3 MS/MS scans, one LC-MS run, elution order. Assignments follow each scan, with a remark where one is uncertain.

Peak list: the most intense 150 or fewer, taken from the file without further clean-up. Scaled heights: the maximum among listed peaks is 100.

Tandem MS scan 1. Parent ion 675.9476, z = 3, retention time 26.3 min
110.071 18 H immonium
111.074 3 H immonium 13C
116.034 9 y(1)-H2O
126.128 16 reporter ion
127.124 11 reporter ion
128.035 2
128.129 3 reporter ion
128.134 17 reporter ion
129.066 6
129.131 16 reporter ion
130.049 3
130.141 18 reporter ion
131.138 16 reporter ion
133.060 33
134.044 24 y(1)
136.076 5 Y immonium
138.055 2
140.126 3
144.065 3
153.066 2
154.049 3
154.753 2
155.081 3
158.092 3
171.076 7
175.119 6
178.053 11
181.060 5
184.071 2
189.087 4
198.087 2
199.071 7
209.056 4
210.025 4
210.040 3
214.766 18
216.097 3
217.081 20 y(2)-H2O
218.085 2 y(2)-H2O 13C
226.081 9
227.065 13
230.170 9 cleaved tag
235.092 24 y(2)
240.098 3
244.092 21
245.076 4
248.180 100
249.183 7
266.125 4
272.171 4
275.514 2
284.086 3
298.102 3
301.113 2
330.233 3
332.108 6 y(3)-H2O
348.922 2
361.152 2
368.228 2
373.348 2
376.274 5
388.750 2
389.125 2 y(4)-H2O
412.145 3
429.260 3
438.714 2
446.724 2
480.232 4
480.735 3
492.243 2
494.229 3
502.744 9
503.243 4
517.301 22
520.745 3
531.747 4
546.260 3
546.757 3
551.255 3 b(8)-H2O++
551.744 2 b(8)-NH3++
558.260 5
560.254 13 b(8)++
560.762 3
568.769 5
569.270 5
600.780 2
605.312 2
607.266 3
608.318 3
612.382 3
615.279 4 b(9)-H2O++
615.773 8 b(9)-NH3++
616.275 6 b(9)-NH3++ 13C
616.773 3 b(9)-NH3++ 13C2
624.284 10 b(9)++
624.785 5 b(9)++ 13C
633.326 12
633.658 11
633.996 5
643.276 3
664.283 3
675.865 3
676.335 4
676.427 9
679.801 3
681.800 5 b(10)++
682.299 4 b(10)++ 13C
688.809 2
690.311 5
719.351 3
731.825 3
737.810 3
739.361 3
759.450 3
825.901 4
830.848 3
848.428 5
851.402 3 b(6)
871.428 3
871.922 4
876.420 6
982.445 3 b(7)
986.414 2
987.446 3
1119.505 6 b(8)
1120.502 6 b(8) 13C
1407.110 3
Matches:
  (+229.16)-DQGGYTMHQDQEGDTD: moderate

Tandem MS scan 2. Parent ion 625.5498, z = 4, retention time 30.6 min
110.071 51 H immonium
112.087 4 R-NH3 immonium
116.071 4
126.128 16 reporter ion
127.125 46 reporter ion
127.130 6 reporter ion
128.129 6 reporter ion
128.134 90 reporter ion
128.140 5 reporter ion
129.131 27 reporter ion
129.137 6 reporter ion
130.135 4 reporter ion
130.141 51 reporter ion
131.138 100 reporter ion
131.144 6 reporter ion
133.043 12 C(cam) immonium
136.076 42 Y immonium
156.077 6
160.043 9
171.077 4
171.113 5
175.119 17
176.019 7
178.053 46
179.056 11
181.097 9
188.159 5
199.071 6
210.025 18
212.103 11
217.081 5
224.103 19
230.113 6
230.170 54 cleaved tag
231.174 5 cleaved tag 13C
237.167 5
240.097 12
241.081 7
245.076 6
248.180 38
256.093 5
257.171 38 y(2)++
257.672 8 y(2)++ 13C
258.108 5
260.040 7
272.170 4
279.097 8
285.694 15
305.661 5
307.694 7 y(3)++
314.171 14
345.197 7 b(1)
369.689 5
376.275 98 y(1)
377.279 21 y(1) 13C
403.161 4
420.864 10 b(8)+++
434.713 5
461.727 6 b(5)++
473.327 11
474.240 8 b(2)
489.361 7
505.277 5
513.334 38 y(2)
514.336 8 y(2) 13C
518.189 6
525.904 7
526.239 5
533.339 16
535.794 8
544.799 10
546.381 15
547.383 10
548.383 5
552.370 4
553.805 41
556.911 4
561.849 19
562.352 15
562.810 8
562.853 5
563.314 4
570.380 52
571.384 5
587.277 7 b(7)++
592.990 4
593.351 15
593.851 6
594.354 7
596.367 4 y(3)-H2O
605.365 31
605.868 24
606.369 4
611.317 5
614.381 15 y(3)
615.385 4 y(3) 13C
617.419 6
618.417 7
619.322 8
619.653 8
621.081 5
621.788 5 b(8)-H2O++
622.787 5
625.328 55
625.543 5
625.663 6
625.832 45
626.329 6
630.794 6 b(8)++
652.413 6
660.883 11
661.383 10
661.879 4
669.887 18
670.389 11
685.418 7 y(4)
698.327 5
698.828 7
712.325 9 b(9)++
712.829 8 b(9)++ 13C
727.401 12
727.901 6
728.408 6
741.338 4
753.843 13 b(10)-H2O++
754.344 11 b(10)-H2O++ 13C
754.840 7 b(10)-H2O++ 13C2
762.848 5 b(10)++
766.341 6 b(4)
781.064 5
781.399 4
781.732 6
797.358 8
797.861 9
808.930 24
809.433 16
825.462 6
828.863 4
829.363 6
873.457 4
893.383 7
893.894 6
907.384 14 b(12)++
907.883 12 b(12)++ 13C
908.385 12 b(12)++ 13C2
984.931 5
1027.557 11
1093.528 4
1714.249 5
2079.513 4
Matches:
  (+229.16)-DEYERHNSYTC(+57.02)EATHK(+229.16) via the M+1 peak: very strong
Chemical formula: C100[13C]8H162N28[15N]2O36S | Theoretical neutral mass: 2497.1698 Da | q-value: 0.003

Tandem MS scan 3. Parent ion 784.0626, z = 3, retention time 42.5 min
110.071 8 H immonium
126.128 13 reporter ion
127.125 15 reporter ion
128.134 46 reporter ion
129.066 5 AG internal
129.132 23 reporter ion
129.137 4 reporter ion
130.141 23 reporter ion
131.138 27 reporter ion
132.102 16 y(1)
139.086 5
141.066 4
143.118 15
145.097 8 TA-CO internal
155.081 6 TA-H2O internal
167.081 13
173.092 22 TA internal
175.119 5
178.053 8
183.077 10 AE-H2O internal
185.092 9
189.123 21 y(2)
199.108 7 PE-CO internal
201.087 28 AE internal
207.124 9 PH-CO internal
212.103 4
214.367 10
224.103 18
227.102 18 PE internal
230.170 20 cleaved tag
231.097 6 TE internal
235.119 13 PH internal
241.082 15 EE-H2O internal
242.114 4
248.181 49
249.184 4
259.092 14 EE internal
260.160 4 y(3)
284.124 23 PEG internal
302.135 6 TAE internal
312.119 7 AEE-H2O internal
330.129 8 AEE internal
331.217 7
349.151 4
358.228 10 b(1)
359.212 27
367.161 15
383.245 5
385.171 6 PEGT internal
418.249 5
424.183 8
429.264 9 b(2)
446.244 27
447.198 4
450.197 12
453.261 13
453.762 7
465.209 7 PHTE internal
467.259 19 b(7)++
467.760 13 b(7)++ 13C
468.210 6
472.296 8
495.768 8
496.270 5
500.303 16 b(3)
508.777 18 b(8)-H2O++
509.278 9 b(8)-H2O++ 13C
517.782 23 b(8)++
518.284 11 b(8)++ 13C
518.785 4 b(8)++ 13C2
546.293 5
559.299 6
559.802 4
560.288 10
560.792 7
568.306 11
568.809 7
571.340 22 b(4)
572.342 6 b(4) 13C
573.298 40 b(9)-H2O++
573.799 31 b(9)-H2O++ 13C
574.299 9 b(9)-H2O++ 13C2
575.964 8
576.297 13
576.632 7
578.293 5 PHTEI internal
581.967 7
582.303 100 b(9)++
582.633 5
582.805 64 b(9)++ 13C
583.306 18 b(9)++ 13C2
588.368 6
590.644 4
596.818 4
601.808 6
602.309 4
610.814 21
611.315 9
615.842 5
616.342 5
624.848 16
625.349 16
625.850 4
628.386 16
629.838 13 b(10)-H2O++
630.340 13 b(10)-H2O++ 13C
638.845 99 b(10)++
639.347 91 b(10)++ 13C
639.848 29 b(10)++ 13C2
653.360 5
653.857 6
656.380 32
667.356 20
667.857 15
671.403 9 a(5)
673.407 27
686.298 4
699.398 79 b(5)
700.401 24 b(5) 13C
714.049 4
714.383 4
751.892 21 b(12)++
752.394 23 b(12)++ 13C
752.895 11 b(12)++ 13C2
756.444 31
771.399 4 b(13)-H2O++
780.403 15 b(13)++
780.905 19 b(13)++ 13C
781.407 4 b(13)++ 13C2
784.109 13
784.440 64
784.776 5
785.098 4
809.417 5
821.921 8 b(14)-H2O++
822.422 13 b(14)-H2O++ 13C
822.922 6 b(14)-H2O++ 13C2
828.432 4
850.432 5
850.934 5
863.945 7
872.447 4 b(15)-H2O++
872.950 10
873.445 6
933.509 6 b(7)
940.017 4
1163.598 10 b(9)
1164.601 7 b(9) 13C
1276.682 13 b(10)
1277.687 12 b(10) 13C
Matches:
  (+229.16)-QAAAQPHTEIPEGTTAEEAGI: very strong
Chemical formula: C97[13C]4H161N26[15N]O37 | Theoretical neutral mass: 2349.1651 Da | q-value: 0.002 | Protein match: Microtubule-associated protein tau (MAPT, P10636) | Species: Homo sapiens

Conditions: organism=Homo sapiens. The study looks for new protein kinases that phosphorylate Tau, using fluorescence complementation mass spectrometry (FCMS) with Tau and kinase fluorescent fragment libraries. Candidate kinases were then tested by in vitro phosphorylation of Tau, with LC-MS/MS used to map the phosphosites. Recombinant Tau incubated with candidate kinase for in vitro phosphorylation, proteolytic digestion, LC-MS/MS phosphopeptide analysis. Experimental condition: treatment: in vitro phosphorylation by ZAP70. Cleavage enzyme: trypsin.